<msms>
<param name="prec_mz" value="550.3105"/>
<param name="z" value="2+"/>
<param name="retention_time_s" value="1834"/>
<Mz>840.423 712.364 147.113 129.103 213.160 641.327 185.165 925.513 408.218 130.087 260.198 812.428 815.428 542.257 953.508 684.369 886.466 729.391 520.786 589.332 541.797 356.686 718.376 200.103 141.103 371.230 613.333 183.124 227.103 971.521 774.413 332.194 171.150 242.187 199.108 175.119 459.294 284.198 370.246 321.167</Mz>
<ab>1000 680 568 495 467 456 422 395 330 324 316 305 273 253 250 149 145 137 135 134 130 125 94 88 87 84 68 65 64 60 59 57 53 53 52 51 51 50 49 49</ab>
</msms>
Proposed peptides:
1. (+26)-RETEVAQLK [75%]
Precursor neutral mass: 1098.606 Da
Marked peaks: [(840.423, "b7"), (712.364, "b6"), (147.113, "y1"), (129.103, "y1-18"), (641.327, "b5"), (925.513, "a8"), (130.087, "y1-17"), (260.198, "y2"), (812.428, "a7"), (542.257, "b4"), (953.508, "b8"), (684.369, "a6"), (541.797, "precursor-17(2+)"), (356.686, "b6(2+)"), (200.103, "internal-AQ"), (371.230, "y3-17"), (613.333, "a5"), (183.124, "b1"), (242.187, "y2-18"), (459.294, "y4"), (370.246, "y3-18"), (321.167, "b5(2+)")]

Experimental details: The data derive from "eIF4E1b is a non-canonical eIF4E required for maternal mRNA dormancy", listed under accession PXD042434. The sample was obtained from Danio rerio. The study asks how the germline-specific cap-binding protein eIF4E1b stores and represses maternal mRNAs in zebrafish. Interaction partners were identified by anti-GFP immunoprecipitation with mass spectrometry from oocytes and embryos expressing GFP-tagged eIF4E1b or eIF4E1c, with wild-type lysates as bead controls. TMT proteomics of embryo stages and proteomics of mutant gonads were also performed. Proteins were cut into peptides with trypsin. Ion dissociation was performed by HCD.